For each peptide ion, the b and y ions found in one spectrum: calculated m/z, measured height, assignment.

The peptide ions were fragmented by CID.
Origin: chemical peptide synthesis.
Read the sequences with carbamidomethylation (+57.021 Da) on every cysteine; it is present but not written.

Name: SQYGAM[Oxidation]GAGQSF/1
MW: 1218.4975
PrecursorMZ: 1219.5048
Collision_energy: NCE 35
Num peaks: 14
438.198 10 y4
507.220 20 b5
509.235 10 y5
566.257 120 y6
654.255 150 b6
711.277 60 b7
713.292 310 y7
782.314 370 b8
784.329 110 y8
839.335 220 b9
841.351 280 y9
967.394 549 b10
1004.414 999 y10
1054.426 559 b11

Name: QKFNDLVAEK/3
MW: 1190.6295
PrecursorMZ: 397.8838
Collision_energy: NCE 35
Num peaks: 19
129.084 22 b2 2+
147.113 34 y1
223.634 79 y4 2+
276.155 34 y2
280.176 34 y5 2+
317.153 67 b5 2+
347.193 618 y3
373.695 258 b6 2+
423.229 112 b7 2+
446.261 999 y4
458.748 11 b8 2+
468.245 22 y8 2+
518.272 22 b4
523.269 34 b9 2+
532.293 45 y9 2+
559.345 90 y5
633.299 67 b5
674.372 11 y6
746.383 56 b6

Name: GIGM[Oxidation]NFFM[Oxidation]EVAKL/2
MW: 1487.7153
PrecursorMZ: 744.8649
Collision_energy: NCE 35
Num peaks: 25
260.197 200 y2
331.234 200 y3
375.170 50 b4
427.228 10 y7 2+
430.302 100 y4
489.213 50 b5
500.762 40 y8 2+
557.784 50 y9 2+
559.345 160 y5
631.301 200 y10 2+
636.281 180 b6
659.812 999 y11 2+
679.318 210 b12 2+
706.380 290 y6
716.354 150 y12 2+
783.349 80 b7
853.449 500 y7
930.385 140 b8
1000.517 180 y8
1059.427 220 b9
1114.560 210 y9
1158.496 370 b10
1229.533 679 b11
1318.617 100 y11
1357.628 20 b12

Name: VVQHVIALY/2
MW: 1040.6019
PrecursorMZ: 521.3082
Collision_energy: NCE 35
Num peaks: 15
182.081 260 y1
199.144 10 b2
295.165 150 y2
366.202 140 y3
374.229 70 b7 2+
422.240 10 y7 2+
430.771 360 b8 2+
464.262 10 b4
471.774 20 y8 2+
479.286 20 y4
563.330 40 b5
676.414 370 b6
747.451 400 b7
843.472 50 y7
860.535 999 b8

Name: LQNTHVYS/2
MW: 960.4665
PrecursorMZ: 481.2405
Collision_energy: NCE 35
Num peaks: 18
242.150 330 b2
269.113 260 y2
297.653 10 b5 2+
303.648 10 y5 2+
347.188 100 b6 2+
356.193 60 b3
360.669 20 y6 2+
368.182 40 y3
424.698 190 y7 2+
428.719 999 b7 2+
457.241 30 b4
505.241 60 y4
594.299 90 b5
606.288 80 y5
693.368 529 b6
720.331 749 y6
848.390 40 y7
856.431 190 b7

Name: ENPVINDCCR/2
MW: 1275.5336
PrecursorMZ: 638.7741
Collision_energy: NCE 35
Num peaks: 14
244.093 40 b2
335.150 20 y2
440.214 70 b4
495.180 60 y3
517.231 999 y8 2+
553.298 90 b5
574.253 20 y9 2+
610.207 140 y4
667.341 20 b6
724.250 659 y5
782.368 20 b7
837.334 380 y6
936.403 20 y7
1033.455 200 y8